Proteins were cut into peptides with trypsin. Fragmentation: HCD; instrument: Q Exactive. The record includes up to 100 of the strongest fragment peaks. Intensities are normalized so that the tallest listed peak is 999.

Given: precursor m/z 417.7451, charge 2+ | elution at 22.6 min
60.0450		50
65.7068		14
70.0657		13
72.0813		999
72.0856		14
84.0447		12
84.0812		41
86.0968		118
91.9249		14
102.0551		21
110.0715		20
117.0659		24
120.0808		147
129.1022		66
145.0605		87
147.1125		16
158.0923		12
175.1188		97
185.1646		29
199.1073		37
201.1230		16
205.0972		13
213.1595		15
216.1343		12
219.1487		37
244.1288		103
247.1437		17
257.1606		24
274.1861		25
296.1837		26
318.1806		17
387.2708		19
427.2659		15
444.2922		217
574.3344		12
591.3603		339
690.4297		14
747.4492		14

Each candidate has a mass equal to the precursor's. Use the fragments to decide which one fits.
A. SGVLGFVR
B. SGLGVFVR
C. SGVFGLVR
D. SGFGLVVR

Candidate C: SGVFGLVR. How many b and y ions match? 8 for A, 5 for B, 10 for C and 5 for D.

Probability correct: 99%
Interpreted peaks:
175.1188 y1
274.1861 y2
387.2708 y3
444.2922 y4
591.3603 y5
296.1837 y5²⁺
690.4297 y6
747.4492 y7
145.0605 b2
244.1288 b3
158.0923 y1-NH3
257.1606 y2-NH3
427.2659 y4-NH3
574.3344 y5-NH3
60.0450 a1
117.0659 a2
216.1343 a3
185.1646 internal LV-CO
205.0972 internal FG
213.1595 internal LV
219.1487 internal VF-CO
247.1437 internal VF
318.1806 internal FGL
72.0813 immonium V
86.0968 immonium L/I
120.0808 immonium F